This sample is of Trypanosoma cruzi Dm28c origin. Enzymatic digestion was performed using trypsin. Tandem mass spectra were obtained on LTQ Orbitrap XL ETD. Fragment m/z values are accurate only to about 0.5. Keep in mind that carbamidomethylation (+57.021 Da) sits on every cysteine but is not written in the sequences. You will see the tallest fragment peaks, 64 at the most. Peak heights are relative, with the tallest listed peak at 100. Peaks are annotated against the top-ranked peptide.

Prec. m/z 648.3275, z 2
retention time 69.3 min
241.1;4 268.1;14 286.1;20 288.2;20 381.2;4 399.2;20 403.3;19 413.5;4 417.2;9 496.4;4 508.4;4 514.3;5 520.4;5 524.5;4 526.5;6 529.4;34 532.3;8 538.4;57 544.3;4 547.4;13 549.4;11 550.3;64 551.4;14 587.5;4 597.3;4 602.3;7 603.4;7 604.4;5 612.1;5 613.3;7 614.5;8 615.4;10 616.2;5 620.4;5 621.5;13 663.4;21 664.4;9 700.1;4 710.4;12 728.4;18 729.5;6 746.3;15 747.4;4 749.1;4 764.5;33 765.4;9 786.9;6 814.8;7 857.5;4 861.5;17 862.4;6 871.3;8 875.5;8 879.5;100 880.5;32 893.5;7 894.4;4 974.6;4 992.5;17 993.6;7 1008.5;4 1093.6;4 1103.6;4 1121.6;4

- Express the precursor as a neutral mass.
  Subtract 1.00728 from the m/z and multiply the result by 2: 1294.640 Da.

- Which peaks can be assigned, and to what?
  286.1 b3-H2O
288.2 y2
399.2 b4-H2O
403.3 y3
417.2 b4
514.3 b5-H2O
532.3 b5
538.4 y9-H2O++
547.4 y9++
550.3 y4
551.4 y4 M+1
615.4 b6-H2O
616.2 b6-H2O M+1
663.4 y5
664.4 y5 M+1
728.4 b7-H2O
729.5 b7-H2O M+1
746.3 b7
764.5 y6
765.4 y6 M+1
861.5 y7-H2O
875.5 b8-H2O
879.5 y7
880.5 y7 M+1
893.5 b8
894.4 b8 M+1
974.6 y8-H2O
992.5 y8
993.6 y8 M+1
1008.5 b9
1103.6 b10-H2O
1121.6 b10

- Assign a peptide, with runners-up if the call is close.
  DSTIDTLFDLR, probability 0.99

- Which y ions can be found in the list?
  y2, y3, y4, y5, y6, y7, y8 and y9.

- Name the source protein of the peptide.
  Protein SEY1 homolog (TCDM_00469, V5DTG5), residues 244 to 254.

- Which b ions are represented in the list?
  b4, b5, b7, b8, b9 and b10.